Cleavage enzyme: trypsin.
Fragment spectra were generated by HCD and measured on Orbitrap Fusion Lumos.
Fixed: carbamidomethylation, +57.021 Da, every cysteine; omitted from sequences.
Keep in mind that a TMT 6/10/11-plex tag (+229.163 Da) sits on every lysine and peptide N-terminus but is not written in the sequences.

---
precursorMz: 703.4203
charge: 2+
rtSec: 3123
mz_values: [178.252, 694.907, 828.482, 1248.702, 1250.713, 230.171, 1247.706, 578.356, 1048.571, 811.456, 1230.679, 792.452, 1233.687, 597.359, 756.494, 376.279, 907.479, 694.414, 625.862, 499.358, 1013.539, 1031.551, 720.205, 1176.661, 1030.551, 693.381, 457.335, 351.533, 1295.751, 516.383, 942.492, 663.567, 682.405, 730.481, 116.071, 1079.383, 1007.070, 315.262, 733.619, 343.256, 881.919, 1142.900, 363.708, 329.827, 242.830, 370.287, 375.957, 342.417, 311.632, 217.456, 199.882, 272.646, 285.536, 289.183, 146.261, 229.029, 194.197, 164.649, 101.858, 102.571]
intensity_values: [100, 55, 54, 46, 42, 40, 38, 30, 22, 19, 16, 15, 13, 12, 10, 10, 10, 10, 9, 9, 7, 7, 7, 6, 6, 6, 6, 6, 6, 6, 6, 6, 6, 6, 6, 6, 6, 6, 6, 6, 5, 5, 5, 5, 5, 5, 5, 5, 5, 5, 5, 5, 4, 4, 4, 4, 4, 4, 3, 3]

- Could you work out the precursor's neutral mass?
  The calculation (m/z − 1.00728) × 2 returns 1404.826 Da.

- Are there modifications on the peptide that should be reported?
  None to report.

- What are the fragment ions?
  376.279 [y1 +K], 578.356 [y3 +MA], 693.381 [y4 +D], 792.452 [y5 +V], 907.479 [y6 +D], 343.256 [b1 +I], 499.358 [b2 +R], 828.482 [b5 +DVD], 1030.551 [b7 +MA], 597.359 [b3-NH3], 811.456 [b5-NH3], 942.492 [b6-NH3], 1013.539 [b7-NH3], 315.262 [a1], 694.414 [parent-H2O++], 694.907 [parent-NH3++], 230.171 [intact tag], 1031.551 [b7 M+1]

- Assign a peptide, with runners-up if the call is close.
  IRDVDMAK (confidence 99%)